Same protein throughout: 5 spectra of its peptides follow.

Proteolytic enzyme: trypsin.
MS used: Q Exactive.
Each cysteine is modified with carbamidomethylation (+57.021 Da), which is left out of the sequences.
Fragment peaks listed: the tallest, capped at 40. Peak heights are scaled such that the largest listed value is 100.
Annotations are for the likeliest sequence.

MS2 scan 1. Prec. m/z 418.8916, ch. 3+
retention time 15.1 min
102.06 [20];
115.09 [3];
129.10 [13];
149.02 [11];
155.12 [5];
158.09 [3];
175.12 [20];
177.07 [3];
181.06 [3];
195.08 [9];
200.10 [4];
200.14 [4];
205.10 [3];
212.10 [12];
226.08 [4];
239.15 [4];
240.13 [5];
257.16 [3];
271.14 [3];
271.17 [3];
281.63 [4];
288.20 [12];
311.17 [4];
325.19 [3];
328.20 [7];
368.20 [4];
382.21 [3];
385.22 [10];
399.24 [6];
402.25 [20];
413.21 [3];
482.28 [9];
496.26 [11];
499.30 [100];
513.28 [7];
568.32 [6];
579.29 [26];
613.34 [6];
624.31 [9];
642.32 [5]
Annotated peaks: immonium E (102.06), y(1)-17 (158.09), y(1) (175.12), internal-QA (200.10), internal-NP (212.10), b(2)-18 (239.15), b(2)-17 (240.13), b(2) (257.16), y(2)-17 (271.17), y(2) (288.20), b(3)-17 (311.17), internal-PNI (325.19), b(3) (328.20), b(4)-17 (382.21), y(3)-17 (385.22), b(4) (399.24), y(3) (402.25), p-17^3 (413.21), y(4)-17 (482.28), b(5)-17 (496.26), y(4) (499.30), b(5) (513.28), y(5) (613.34), b(6)-18 (624.31), b(6) (642.32)
Sequence: KQAANENPNIR (confident, 99%)

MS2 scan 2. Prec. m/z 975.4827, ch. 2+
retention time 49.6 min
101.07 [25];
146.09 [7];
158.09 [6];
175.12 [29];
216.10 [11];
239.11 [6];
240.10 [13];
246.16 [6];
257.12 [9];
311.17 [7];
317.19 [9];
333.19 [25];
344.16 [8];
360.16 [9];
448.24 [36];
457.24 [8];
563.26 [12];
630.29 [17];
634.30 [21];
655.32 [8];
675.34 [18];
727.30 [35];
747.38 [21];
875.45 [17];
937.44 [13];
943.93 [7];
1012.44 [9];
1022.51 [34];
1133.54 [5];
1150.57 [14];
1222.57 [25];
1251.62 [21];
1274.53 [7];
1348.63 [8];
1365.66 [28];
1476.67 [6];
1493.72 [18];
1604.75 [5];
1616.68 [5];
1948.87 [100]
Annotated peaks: y(1)-17 (158.09), y(1) (175.12), internal-SQ (216.10), y(2) (246.16), internal-QQ (257.12), b(3)-18 (311.17), y(3) (317.19), internal-SQQ (344.16), y(4) (448.24), b(4) (457.24), y(5) (563.26), y(6) (634.30), y(7) (747.38), y(8) (875.45), y(9) (1022.51), y(10)-17 (1133.54), y(10) (1150.57), y(11) (1251.62), y(12)-17 (1348.63), y(12) (1365.66), y(13) (1493.72), y(14)-17 (1604.75)
Sequence: ISQQQNTQFQLADMAAR (confident, 99%)

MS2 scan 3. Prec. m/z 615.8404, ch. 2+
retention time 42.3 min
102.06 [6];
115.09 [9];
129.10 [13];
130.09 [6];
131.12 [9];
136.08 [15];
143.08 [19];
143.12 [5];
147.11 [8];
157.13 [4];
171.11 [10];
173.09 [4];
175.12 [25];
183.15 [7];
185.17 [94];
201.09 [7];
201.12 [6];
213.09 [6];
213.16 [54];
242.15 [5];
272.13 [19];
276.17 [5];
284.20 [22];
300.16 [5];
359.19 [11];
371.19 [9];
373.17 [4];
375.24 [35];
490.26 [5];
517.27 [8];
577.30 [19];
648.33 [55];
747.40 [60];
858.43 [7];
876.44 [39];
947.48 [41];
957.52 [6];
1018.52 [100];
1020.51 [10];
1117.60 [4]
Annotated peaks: immonium E (102.06), internal-AA-28 (115.09), internal-AA (143.08), internal-VA-28 (143.12), internal-VA (171.11), internal-AE-28 (173.09), y(1) (175.12), a(2) (185.17), internal-AE (201.09), internal-VT (201.12), b(2) (213.16), internal-VAA (242.15), internal-AAE (272.13), y(2) (276.17), b(3) (284.20), internal-AEV (300.16), internal-VAAE (371.19), internal-VASD (373.17), y(3) (375.24), y(4) (490.26), y(5) (577.30), y(6) (648.33), y(7) (747.40), y(8)-18 (858.43), y(8) (876.44), y(9) (947.48), y(10) (1018.52), y(11) (1117.60)
Sequence: LVAAEVASDVTR (confident, 99%)

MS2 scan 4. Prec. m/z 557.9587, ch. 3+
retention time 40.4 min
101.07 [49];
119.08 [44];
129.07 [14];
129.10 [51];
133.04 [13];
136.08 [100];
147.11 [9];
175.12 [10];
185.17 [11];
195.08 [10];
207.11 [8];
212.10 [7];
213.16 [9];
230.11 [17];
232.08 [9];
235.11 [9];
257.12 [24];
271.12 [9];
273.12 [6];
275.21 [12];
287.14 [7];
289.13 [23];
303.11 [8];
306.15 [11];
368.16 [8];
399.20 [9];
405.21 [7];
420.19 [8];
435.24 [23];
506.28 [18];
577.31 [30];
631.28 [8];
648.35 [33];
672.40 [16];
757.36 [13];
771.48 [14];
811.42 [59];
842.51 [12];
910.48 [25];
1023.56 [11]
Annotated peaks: internal-GA (129.07), y(1)-18 (129.10), immonium C(cam) (133.04), immonium Y (136.08), y(1) (147.11), internal-LV-28 (185.17), internal-YA-28 (207.11), b(2)-18 (212.10), internal-LV (213.16), b(2) (230.11), internal-AC (232.08), internal-YA (235.11), internal-QGA (257.12), y(2) (275.21), b(3) (287.14), internal-CK (289.13), internal-AAC (303.11), internal-YAA (306.15), internal-QYL (405.21), internal-GAQY (420.19), y(3) (435.24), y(4) (506.28), y(5) (577.31), b(6)-18 (631.28), y(6) (648.35), y(7) (811.42), y(8) (910.48), y(9) (1023.56)
Sequence: TQGAQYLVYAAACKK (confident, 99%)

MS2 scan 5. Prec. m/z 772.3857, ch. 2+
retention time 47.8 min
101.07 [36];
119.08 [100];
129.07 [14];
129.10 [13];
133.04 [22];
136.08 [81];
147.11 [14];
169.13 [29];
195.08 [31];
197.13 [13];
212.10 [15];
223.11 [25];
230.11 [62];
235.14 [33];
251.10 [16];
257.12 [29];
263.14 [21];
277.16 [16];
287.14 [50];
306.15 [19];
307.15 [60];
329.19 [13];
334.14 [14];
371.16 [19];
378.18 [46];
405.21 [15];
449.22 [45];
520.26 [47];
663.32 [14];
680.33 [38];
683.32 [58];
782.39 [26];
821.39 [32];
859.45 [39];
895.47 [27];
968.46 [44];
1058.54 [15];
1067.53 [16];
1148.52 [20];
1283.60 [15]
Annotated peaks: immonium Q (101.07), internal-GA (129.07), y(1)-18 (129.10), immonium C(cam) (133.04), immonium Y (136.08), y(1) (147.11), b(2)-18 (212.10), b(2) (230.11), internal-QGA (257.12), internal-YL (277.16), b(3) (287.14), internal-YAA (306.15), y(2) (307.15), y(3) (378.18), internal-QYL (405.21), y(4) (449.22), y(5) (520.26), y(6) (683.32), y(7) (782.39), y(8) (895.47), y(9) (1058.54)
Sequence: TQGAQYLVYAAACK (confident, 99%)
Likely interfering peptide: VYSEVFGTGNYPGR (2+), giving b(2) (263.14), y(3) (329.19), y(6) (663.32), y(8) (821.39), y(9) (968.46), y(10) (1067.53), y(12) (1283.60)

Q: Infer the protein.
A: Cyclohex-1-ene-1-carbonyl-CoA dehydrogenase (HMPREF9195_00088, A0AA87THK4, Treponema medium).

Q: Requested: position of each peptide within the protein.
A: ISQQQNTQFQLADMAAR (280-296), TQGAQYLVYAAACK (297-310), TQGAQYLVYAAACKK (297-311), KQAANENPNIR (311-321), LVAAEVASDVTR (331-342).

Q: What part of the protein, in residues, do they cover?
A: They cover 14% of the protein, 54 of its 390 residues.